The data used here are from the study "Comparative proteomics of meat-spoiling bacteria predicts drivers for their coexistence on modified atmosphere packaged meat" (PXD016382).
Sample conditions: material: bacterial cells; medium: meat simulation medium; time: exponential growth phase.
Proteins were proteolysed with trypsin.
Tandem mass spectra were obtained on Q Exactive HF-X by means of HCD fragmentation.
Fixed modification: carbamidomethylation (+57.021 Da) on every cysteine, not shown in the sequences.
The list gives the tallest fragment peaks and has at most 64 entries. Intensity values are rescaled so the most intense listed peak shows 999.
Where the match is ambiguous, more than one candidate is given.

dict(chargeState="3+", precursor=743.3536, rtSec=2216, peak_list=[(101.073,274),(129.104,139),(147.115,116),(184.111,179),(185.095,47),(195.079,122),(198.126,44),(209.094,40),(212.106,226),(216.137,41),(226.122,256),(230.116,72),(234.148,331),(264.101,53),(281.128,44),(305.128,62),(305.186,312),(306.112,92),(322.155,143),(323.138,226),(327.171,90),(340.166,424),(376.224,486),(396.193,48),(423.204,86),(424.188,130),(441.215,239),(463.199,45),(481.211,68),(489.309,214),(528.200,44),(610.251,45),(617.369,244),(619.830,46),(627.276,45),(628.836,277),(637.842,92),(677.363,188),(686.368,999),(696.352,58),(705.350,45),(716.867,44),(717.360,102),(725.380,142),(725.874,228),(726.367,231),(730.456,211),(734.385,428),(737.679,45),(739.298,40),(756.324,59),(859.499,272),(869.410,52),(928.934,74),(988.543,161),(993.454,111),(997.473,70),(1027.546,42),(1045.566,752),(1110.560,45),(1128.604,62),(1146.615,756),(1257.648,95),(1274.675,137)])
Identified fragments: 147.115 y(1); 705.350 y(6); 928.934 y(15)^2; 993.454 y(16)^2; 226.122 b(2)-NH3; 737.679 precursor-NH3^3
Plausible peptides:
1) NKEMTEDELRNYETEAQK (confidence 60%)
2) something unlisted (confidence 40%)
Observed mass: 2227.039 Da